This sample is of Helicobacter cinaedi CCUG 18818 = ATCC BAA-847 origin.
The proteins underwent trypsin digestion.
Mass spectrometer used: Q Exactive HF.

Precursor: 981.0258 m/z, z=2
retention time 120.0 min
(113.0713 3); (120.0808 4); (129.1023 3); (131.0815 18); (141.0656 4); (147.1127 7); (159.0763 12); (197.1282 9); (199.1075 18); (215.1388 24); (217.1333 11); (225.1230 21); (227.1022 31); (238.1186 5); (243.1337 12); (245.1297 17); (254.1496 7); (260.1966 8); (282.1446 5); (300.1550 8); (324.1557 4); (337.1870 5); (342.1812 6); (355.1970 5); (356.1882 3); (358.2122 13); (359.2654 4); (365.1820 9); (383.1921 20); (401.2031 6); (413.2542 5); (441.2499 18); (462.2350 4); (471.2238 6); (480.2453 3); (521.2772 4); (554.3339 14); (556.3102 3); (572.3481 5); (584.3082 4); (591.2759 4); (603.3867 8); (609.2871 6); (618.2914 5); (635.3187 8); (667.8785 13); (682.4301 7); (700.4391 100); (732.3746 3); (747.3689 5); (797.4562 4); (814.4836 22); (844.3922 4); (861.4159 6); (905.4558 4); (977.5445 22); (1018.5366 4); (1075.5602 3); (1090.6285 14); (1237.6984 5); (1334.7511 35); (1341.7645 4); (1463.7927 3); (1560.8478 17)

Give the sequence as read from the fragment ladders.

Charge 2+ and m/z 981.0258 put the neutral mass of the precursor at 1960.037 Da.

Starting from water plus a proton (19.018), the y series reads from the C-terminus:
y1 147.1127: +128.0949 = K
y2 260.1966: +113.0839 = L/I
y3 359.2654: +99.0688 = V
y5 603.3867: +244.1213 = possibly F + P, or L/I + M (order not shown)
y6 700.4391: +97.0524 = P
y7 814.4836: +114.0445 = N
y8 977.5445: +163.0609 = Y
y9 1090.6285: +113.0840 = L/I
y10 1237.6984: +147.0699 = F
y11 1334.7511: +97.0527 = P
y12 1463.7927: +129.0416 = E
y13 1560.8478: +97.0551 = P
MH+ minus the last y ion: 400.20 = a gap, not read here

b series, N-terminal end first, starting from the mass of a proton (1.007):
b2 243.1337: +242.1264 = possibly E + L/I, or K + N (order not shown)
b3 300.1550: +57.0213 = G
b4 401.2031: +101.0481 = T

The steps fix [gap 242.1264]GTPEPFLYNP[gap 244.1213]VLK, where a mass stands for residues that they leave open. Read L as L or I.

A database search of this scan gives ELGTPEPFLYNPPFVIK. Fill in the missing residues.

- EL: calculated 242.127, observed 242.1264
- PF: calculated 244.121, observed 244.1213
Total: 1960.035 Da calculated, 1960.037 Da from the precursor.

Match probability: 99%
Labelled peaks:
| m/z | ion |
|---|---|
| 120.0808 | imm F |
| 129.1023 | y1-H2O |
| 131.0815 | internal GT-CO |
| 141.0656 | internal GT-H2O |
| 147.1127 | y1 |
| 159.0763 | internal GT |
| 199.1075 | internal TP |
| 215.1388 | a2 |
| 217.1333 | internal PF-CO |
| 225.1230 | b2-H2O |
| 227.1022 | internal PE |
| 243.1337 | b2 |
| 245.1297 | internal PF |
| 260.1966 | y2 |
| 282.1446 | b3-H2O |
| 300.1550 | b3 |
| 324.1557 | internal PEP |
| 342.1812 | internal PPF |
| 358.2122 | internal PFL |
| 359.2654 | y3 |
| 383.1921 | b4-H2O |
| 401.2031 | b4 |
| 441.2499 | internal PPFV |
| 471.2238 | internal PEPF |
| 480.2453 | b5-H2O |
| 521.2772 | internal PFLY |
| 554.3339 | internal PPFVI |
| 584.3082 | internal PEPFL |
| 603.3867 | y5 |
| 609.2871 | b6-H2O |
| 635.3187 | internal PFLYN |
| 667.8785 | y11++ |
| 700.4391 | y6 |
| 732.3746 | internal PFLYNP |
| 747.3689 | internal PEPFLY |
| 797.4562 | y7-NH3 |
| 814.4836 | y7 |
| 977.5445 | y8 |
| 1090.6285 | y9 |
| 1237.6984 | y10 |
| 1334.7511 | y11 |
| 1463.7927 | y12 |
| 1560.8478 | y13 |